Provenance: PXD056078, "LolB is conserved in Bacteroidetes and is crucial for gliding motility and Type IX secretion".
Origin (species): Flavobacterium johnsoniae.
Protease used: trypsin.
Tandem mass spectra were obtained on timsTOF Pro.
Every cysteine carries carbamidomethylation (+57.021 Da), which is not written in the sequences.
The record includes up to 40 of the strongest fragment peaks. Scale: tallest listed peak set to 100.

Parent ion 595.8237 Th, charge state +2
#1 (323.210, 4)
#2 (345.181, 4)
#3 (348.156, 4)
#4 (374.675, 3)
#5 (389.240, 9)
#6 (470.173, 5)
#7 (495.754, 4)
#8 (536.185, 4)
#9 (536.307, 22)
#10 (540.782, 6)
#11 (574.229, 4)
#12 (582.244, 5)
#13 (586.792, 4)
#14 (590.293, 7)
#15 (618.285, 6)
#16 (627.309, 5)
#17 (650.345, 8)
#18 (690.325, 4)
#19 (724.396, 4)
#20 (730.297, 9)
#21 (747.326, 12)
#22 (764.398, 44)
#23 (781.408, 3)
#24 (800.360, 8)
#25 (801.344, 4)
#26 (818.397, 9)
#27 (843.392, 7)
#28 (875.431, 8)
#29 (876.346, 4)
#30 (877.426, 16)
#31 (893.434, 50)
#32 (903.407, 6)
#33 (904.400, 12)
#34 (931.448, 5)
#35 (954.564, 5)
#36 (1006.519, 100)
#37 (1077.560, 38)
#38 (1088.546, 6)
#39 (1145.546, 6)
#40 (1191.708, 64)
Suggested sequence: IALENNFEIK
Match probability: 0.99
Chemical formula: C54H87N13O17 | Precursor mass error: -1.2 ppm | Matched intensity: 54% | Cleavages seen: 8 of 9 | Order taken from the database: I9-K10
Peak labels: [(389.240, "y3"), (536.307, "y4"), (650.345, "y5"), (764.398, "y6"), (893.434, "y7"), (1006.519, "y8"), (1077.560, "y9"), (931.448, "b8"), (875.431, "y7-18")]